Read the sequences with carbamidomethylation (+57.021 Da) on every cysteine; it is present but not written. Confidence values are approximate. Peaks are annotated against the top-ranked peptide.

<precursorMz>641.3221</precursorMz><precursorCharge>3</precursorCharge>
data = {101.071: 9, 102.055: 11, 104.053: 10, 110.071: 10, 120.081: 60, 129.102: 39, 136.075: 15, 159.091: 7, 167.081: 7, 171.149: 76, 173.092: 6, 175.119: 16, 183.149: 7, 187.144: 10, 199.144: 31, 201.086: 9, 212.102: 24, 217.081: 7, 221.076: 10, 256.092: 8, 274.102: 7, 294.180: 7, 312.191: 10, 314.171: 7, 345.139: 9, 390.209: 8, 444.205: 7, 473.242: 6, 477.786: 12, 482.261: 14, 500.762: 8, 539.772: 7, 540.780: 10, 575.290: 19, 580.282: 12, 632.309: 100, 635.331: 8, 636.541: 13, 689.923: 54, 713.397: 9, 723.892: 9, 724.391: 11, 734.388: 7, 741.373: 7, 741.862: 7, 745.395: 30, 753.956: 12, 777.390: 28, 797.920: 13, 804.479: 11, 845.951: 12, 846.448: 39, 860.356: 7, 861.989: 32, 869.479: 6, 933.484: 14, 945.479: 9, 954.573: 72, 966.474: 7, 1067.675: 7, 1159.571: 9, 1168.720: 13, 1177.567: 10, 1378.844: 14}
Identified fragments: 175.119: y1 +R, 390.209: y4 +SAG, 575.290: y6 +GQ, 632.309: y7 +G, 745.395: y8 +I, 846.448: y9 +T, 212.102: b2 +PN, 945.479: b8, 473.242: b8^2+, 1177.567: b10 +MT, 580.282: b10-H2O^2+, 734.388: internal PKVFFD, 101.071: imm Q, 104.053: imm M, 120.081: imm F
Top hit: PNPKVFFDMTIGGQSAGR (very likely, 90%)
Molecular formula: C85H132N24O25S
Theoretical neutral mass: 1920.9516 Da
Precursor mass error: -3.7 ppm
Explained intensity: 33%
Bond coverage: 8 of 17
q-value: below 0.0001
Precursor neutral mass: 1920.944 Da

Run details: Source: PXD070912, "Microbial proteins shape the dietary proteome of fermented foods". Conditions of this sample: material: tempeh; extract: SDS lysate, S-Trap tryptic peptides. Proteolysis was carried out with trypsin. Instrument: Orbitrap Exploris 480, HCD.